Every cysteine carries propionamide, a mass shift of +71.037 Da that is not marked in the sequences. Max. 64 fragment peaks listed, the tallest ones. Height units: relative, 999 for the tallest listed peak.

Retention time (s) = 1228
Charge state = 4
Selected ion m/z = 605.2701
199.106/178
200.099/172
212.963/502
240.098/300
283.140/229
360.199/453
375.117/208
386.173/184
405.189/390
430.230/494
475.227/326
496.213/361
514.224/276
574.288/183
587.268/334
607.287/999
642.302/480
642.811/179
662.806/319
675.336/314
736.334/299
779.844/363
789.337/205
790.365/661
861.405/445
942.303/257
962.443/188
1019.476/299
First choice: LKECEDASEEPEEKDANPGEK
ID confidence: highly likely
Modifications: only the fixed ones
Chemical formula: C98H156N26O43S
Intensity explained: 36%
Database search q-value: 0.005
Protein: Large neutral amino acids transporter small subunit 4 (SLC43A2, Q0VCM6)
Protein positions: 389-409
Species: Bos taurus
Observed mass: 2417.051 Da
Explained peaks:
mz,ion
607.29,y11 2+
430.23,y4
405.19,y11 3+
779.84,y14 2+
662.81,y12-H2O 2+
736.33,y13 2+
283.14,internal ANP
789.34,b6
386.17,b6-H2O 2+

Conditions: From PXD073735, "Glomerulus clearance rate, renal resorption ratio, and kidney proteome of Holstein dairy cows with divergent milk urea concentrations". organism=Bos taurus. Sample details: strain: German Holstein; material: kidney cortex and medulla; medium: total mixed ration, 15% crude protein. The protein sample was treated with trypsin for digestion. Spectra were acquired on Q Exactive HF.